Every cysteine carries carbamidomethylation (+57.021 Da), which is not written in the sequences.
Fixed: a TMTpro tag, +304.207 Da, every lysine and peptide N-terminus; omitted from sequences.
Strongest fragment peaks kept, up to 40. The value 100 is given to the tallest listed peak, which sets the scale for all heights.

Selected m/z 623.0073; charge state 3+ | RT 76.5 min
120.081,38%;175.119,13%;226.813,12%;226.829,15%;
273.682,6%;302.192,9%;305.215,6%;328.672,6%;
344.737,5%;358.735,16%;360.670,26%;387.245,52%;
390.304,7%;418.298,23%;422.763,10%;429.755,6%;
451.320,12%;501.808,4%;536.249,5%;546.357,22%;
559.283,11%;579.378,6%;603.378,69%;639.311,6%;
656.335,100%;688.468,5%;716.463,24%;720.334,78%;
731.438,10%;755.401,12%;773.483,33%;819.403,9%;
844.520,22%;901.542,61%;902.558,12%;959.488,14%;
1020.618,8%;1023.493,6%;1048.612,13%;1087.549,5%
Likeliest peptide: IQGLGAGFVPSVM(ox)DR
Certainty: 99%
Modified residues: oxidation on M13
Monoisotopic mass: 1865.9994 Da
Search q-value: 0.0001
Organism: Bdellovibrio bacteriovorus
Residues the ladder does not order: P10-S11, V12-D14
Peak annotations: 656.335 is y(6)-CH4SO | 720.334 is y(6) | 603.378 is b(3) | 901.542 is b(7) | 120.081 is immonium F | 773.483 is b(5) | 360.670 is y(6)++ | 716.463 is b(4) | 418.298 is b(1) | 546.357 is b(2) | 844.520 is b(6) | 959.488 is y(9)-CH4SO | 175.119 is y(1) | 1048.612 is b(8) | 755.401 is y(7)-CH4SO | 559.283 is y(5)-CH4SO | 819.403 is y(7) | 1020.618 is a(8) | 390.304 is a(1) | 328.672 is y(6)-CH4SO++ | 305.215 is whole tag | 1023.493 is y(9) | 688.468 is a(4) | 1087.549 is y(11)-CH4SO | 536.249 is y(4)

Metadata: Organism: Bdellovibrio bacteriovorus HD100. Experimental condition: strain: HD100 and K-12 MG1655; material: cell pellet; genotype: wild type; medium: Ca/HEPES buffer. Digest: trypsin. Mass spectrometer used: Orbitrap Fusion Lumos.